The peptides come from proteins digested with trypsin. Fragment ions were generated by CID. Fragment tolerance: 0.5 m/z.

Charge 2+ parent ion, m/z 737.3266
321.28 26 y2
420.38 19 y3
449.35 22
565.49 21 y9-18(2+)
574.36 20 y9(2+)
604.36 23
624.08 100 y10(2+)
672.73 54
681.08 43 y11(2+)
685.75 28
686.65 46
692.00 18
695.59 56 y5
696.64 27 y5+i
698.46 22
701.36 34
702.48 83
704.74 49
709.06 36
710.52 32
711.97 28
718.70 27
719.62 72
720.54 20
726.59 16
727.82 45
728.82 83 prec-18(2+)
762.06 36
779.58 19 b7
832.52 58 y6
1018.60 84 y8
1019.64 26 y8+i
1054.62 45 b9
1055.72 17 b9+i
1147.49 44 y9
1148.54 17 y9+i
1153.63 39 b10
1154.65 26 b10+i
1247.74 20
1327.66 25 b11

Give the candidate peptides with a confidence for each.
1. LNVEGEHC(cam)DVC(pam)K	high, 90%

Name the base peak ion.
m/z: 624.08 | Ion: y10(2+) | Description: the last 10 residues (VEGEHCDVCK), charge 2+